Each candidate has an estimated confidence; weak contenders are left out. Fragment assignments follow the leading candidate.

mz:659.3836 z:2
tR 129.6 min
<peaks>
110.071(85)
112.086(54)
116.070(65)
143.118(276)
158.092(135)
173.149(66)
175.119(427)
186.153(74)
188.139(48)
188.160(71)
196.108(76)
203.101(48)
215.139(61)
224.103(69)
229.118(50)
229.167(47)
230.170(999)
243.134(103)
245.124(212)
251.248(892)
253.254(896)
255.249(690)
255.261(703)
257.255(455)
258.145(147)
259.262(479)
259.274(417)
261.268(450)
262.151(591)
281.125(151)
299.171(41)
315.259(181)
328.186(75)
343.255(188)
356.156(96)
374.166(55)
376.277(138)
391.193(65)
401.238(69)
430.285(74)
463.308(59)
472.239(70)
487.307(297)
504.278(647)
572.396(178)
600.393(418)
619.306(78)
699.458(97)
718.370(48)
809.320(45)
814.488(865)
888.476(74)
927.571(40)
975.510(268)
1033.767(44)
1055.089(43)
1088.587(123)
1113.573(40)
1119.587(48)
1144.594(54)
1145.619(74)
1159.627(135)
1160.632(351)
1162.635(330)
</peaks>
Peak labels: {"175.119": "y1+", "262.151": "y2+", "391.193": "y3+", "504.278": "y4+", "619.306": "y5+", "718.370": "y6+", "888.476": "y8+", "975.510": "y9+", "343.255": "b1+", "430.285": "b2+", "487.307": "b3+", "600.393": "b4+", "699.458": "b5+", "814.488": "b6+", "927.571": "b7+", "158.092": "y1-NH3+", "245.124": "y2-NH3+", "374.166": "y3-NH3+", "315.259": "a1+", "572.396": "a4+", "258.145": "SGL internal", "328.186": "LVD internal", "112.086": "imm R-NH3", "230.170": "intact tag"}
Peptide matches:
1) [+229.1629]-LSGLVDLESR (high)
Theoretical neutral mass: 1316.7503 Da | Explained intensity: 44% | Bonds covered: 9 of 9 | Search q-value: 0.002 | Source protein: Vitellogenin domain-containing protein (MGAL_10B060088, A0A8B6F476) | Protein positions: 4286-4295 | Species: Mytilus galloprovincialis | Observed mass: 1316.753 Da

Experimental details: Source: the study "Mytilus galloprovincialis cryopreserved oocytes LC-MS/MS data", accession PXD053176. This sample is of Mytilus galloprovincialis origin. Conditions of this sample: material: oocytes; multiplexed conditions: seawater control, DMSO 1.5 M, ethylene glycol 1.5 M, each cryoprotectant with flash freezing or monitored slow freezing; fraction: 4. Digested with trypsin. MS/MS acquired on LTQ Orbitrap Elite.